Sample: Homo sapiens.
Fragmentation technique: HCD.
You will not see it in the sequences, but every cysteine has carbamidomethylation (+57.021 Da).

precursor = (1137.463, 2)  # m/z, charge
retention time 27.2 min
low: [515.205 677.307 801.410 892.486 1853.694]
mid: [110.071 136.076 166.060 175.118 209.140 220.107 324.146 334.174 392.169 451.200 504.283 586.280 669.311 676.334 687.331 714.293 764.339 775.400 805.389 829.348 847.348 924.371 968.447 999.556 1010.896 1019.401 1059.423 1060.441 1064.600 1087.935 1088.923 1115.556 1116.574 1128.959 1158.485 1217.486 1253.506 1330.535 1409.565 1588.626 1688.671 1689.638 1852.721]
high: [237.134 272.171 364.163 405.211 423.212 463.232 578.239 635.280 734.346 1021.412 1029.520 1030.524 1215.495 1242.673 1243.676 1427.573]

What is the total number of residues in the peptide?
Its length is 19 residues.

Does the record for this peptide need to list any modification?
Yes; deamidation on N8.

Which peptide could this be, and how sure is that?
VHWYTCPN[+0.9840]GHPCSVGECGR (prob. 99%)

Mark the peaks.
{"110.071": "immonium H", "136.076": "immonium Y", "175.118": "y1", "209.140": "a2", "237.134": "b2", "324.146": "int(HW)", "392.169": "y3", "405.211": "b3-H2O", "423.212": "b3", "451.200": "int(WYT)", "578.239": "y5", "586.280": "b4", "669.311": "b5-H2O", "677.307": "y6", "687.331": "b5", "714.293": "y13++", "764.339": "y7", "829.348": "b6-H2O", "847.348": "b6", "924.371": "y8", "1010.896": "y17-NH3++", "1019.401": "y17++", "1021.412": "y9", "1059.423": "b8", "1087.935": "y18++", "1128.959": "precursor-NH3++", "1158.485": "y10", "1215.495": "y11", "1253.506": "b10", "1330.535": "y12", "1409.565": "y13-H2O", "1427.573": "y13", "1688.671": "y15"}